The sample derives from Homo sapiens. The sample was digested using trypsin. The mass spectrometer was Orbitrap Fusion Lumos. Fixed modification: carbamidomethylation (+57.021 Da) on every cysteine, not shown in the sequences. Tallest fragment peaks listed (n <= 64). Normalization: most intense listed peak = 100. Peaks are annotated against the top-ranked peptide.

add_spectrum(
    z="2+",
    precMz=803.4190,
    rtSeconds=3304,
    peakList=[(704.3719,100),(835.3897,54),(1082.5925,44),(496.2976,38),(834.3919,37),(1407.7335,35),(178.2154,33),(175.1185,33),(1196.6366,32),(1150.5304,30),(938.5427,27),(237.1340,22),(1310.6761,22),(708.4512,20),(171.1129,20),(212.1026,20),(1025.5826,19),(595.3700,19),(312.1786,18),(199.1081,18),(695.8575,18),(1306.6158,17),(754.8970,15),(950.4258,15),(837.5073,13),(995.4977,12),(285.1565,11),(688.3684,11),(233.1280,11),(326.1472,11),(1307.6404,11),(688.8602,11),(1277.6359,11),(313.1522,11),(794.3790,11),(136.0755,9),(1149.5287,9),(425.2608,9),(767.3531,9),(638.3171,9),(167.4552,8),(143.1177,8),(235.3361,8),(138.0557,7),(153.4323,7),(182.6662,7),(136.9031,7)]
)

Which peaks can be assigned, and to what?
171.1129,a2
175.1185,y1
199.1081,b2
212.1026,int PN
312.1786,y2
313.1522,int TPN
326.1472,int PNN
425.2608,y3
496.2976,y4
595.3700,y5
695.8575,y13-NH3²⁺
704.3719,y13²⁺
708.4512,y6
754.8970,y14²⁺
837.5073,y7
938.5427,y8
1025.5826,y9
1082.5925,y10
1196.6366,y11
1277.6359,b13-NH3
1310.6761,y12
1407.7335,y13

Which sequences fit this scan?
PTPNNGSTELVALHR, near certain

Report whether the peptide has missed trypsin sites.
Zero.